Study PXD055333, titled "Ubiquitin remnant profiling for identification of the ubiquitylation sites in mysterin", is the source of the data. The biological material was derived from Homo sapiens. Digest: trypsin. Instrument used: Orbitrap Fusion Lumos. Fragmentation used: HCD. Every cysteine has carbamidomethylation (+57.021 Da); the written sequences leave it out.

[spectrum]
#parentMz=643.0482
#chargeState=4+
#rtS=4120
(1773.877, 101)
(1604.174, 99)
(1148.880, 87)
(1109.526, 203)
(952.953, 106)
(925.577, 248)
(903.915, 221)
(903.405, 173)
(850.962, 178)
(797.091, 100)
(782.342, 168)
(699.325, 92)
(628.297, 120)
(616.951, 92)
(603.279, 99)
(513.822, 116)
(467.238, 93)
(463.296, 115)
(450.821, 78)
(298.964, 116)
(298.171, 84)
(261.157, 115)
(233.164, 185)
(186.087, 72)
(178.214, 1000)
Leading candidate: FLGSMEVK[GG]SDDHPDVVYETMR
Confidence: high
Elemental formula: C110H169N29O38S2
Monoisotopic mass: 2568.1625 Da
Precursor mass error: +0.5 ppm
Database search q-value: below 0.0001
Protein match: DCC-interacting protein 13-alpha (APPL1, Q9UKG1)
Location: 506-526
Protein's organism: Homo sapiens
Labelled peaks: 699.325 (y5), 1109.526 (y9), 782.342 (y13 2+), 903.405 (y14 2+), 952.953 (y15 2+), 261.157 (b2), 233.164 (a2)